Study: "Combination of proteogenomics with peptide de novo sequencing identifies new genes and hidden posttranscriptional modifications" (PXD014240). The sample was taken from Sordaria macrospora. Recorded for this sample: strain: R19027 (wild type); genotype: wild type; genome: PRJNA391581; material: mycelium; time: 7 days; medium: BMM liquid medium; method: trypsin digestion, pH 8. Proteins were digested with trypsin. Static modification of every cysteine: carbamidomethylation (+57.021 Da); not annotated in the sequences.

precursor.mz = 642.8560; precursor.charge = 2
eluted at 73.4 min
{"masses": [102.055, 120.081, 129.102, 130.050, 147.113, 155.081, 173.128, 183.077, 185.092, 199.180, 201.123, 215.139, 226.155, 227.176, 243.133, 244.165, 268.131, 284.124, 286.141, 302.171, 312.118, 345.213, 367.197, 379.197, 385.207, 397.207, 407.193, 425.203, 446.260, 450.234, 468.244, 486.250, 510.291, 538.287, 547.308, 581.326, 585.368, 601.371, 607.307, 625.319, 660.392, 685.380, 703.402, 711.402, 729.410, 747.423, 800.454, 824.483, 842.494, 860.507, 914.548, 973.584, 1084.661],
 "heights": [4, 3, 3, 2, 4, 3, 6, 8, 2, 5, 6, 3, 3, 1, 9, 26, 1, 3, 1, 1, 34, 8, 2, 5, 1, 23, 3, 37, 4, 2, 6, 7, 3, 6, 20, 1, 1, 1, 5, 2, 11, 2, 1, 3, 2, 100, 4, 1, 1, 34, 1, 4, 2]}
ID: (pyro)-QAELISITTTPK - 99%
Modifications: cyclisation to pyroglutamate on the N-terminus
Error: +0.1 ppm
Bonds covered: 10 of 11
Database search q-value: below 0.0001
Source protein: Metallo-beta-lactamase domain-containing protein (SMACR_05009, A0A8S9A6B3)
Position in protein: 102-113
Interpreted peaks:
147.113,y1
244.165,y2
345.213,y3
446.260,y4
547.308,y5
660.392,y6
747.423,y7
860.507,y8
973.584,y9
183.077,b2
312.118,b3
425.203,b4
538.287,b5
625.319,b6
129.102,y1-H2O
226.155,y2-H2O
729.410,y7-H2O
842.494,y8-H2O
407.193,b4-H2O
607.307,b6-H2O
155.081,a2
284.124,a3
397.207,a4
510.291,a5
173.128,int IS-CO
199.180,int LI-CO
201.123,int IS
215.139,int IT
227.176,int LI
243.133,int EL
302.171,int SIT
102.055,Imm-E